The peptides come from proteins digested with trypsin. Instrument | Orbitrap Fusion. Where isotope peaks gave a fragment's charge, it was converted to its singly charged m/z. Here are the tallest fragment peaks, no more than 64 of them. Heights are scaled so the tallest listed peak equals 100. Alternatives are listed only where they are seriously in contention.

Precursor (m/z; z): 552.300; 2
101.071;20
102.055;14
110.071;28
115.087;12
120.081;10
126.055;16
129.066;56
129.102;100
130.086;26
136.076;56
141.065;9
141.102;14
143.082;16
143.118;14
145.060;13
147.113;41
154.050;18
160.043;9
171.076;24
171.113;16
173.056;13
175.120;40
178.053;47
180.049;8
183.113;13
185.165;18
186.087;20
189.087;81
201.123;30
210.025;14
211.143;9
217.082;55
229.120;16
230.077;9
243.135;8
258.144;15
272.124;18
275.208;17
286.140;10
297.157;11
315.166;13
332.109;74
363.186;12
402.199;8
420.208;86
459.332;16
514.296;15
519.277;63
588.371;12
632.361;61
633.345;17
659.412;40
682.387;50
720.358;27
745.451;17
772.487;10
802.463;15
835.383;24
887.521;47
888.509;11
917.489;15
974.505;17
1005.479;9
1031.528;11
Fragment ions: 147.113 = y(1), 275.208 = y(2), 459.332 = y(4), 588.371 = y(5), 659.412 = y(6), 772.487 = y(7), 887.521 = y(8), 217.082 = b(2), 332.109 = b(3), 129.102 = y(1)-18, 130.086 = y(1)-17, 189.087 = a(2), 272.124 = int(AEA), 102.055 = immonium E
Shortlist:
1. SEDLAEALKK (confidence 99%)
Modified residues: none
Chemical formula: C47H82N12O18
Calculated monoisotopic mass: 1102.5870 Da
Backbone bonds with an ion: 7 of 9
Measured neutral mass: 1102.585 Da
Order not fixed by the main ion series: S1-E2, A7-L8